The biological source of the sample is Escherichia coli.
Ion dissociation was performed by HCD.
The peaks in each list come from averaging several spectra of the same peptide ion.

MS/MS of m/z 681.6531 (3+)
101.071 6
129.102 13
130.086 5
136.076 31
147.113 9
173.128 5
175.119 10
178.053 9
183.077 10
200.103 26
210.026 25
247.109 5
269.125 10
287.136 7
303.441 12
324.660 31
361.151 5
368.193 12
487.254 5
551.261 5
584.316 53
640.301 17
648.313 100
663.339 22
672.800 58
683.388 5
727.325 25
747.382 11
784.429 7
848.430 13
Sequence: AQSVTTDSQGGYTVPTQM[Oxidation]R [90%]
Mods: oxidation on M18
Formula: C83H135N25O33S
Calculated mass: 2041.9375 Da
Matched intensity: 62%
Order not shown by the fragments: A1-Q2, V4-T5, T6-Y12, T16-M18
Explained peaks:
m/z 648.313: y5
m/z 584.316: y5-CH4SO
m/z 324.660: y5^2
m/z 136.076: imm. Y
m/z 200.103: b2
m/z 848.430: y7
m/z 368.193: b4-H2O
m/z 747.382: y6
m/z 175.119: y1
m/z 183.077: b2-NH3
m/z 269.125: b3-H2O
m/z 287.136: b3
m/z 784.429: y7-CH4SO
m/z 101.071: imm. Q
m/z 487.254: b5
m/z 551.261: y4
m/z 683.388: y6-CH4SO